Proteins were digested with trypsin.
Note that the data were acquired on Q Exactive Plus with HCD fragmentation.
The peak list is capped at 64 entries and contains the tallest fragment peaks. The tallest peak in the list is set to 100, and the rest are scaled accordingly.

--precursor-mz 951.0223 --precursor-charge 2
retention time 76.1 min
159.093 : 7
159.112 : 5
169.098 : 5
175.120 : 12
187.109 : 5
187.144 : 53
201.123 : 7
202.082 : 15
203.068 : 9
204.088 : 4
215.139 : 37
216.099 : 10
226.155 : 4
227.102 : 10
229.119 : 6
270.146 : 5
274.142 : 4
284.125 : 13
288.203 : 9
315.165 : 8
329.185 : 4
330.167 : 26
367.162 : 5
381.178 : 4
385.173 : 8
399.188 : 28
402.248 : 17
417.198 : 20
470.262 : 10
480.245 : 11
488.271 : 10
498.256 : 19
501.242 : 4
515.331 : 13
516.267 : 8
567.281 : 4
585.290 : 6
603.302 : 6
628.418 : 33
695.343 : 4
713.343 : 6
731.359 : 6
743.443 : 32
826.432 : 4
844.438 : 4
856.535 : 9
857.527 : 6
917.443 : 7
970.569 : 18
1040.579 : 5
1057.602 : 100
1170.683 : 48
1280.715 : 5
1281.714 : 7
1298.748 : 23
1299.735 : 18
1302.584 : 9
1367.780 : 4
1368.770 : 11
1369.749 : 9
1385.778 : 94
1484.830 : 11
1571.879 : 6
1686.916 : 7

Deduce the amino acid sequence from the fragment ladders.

Neutral precursor mass: 1900.030 Da, from m/z 951.0223 at charge 2+.

y series (read from the C-terminus; start 19.018, water plus a proton):
y1 175.120: +156.102 = R
y2 288.203: +113.083 = L/I
y3 402.248: +114.045 = N
y4 515.331: +113.083 = L/I
y5 628.418: +113.087 = L/I
y6 743.443: +115.025 = D
y7 856.535: +113.092 = L/I
y8 970.569: +114.034 = N
y9 1057.602: +87.033 = S
y10 1170.683: +113.081 = L/I
y11 1298.748: +128.065 = Q
y12 1385.778: +87.030 = S
y14 1571.879: +186.101 = a gap (could be S + V, in either order)
y15 1686.916: +115.037 = D
Taking the last y ion from MH+ leaves 214.12 = a gap (could be L/I + T, in either order)

b series (read from the N-terminus; start 1.007, a proton):
b2 215.139: +214.132 = a gap (could be L/I + T, in either order)
b3 330.167: +115.028 = D
b4 417.198: +87.031 = S
b5 516.267: +99.069 = V
b6 603.302: +87.035 = S
b7 731.359: +128.057 = Q
b8 844.438: +113.079 = L/I

From these steps alone: <214.132>DSVSQLSNLDLLNLR. I and L are not distinguished.

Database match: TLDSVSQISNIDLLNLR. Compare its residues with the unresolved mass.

Gap 214.132 -> TL (214.132)
The whole peptide comes to 1900.027 Da, against 1900.030 measured.

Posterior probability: 99%
Peaks accounted for:
m/z 159.112: SV-CO internal
m/z 169.098: SV-H2O internal
m/z 175.120: y1
m/z 187.109: SV internal
m/z 187.144: a2
m/z 201.123: IS internal
m/z 202.082: SN internal
m/z 203.068: DS internal
m/z 215.139: b2
m/z 216.099: SQ internal
m/z 229.119: LD internal
m/z 274.142: SVS internal
m/z 288.203: y2
m/z 315.165: VSQ internal
m/z 329.185: SQI internal
m/z 330.167: b3
m/z 399.188: b4-H2O
m/z 402.248: y3
m/z 417.198: b4
m/z 488.271: a5
m/z 498.256: b5-H2O
m/z 515.331: y4
m/z 516.267: b5
m/z 585.290: b6-H2O
m/z 603.302: b6
m/z 628.418: y5
m/z 713.343: b7-H2O
m/z 731.359: b7
m/z 743.443: y6
m/z 826.432: b8-H2O
m/z 844.438: b8
m/z 856.535: y7
m/z 970.569: y8
m/z 1040.579: y9-NH3
m/z 1057.602: y9
m/z 1170.683: y10
m/z 1281.714: y11-NH3
m/z 1298.748: y11
m/z 1367.780: y12-H2O
m/z 1385.778: y12
m/z 1571.879: y14
m/z 1686.916: y15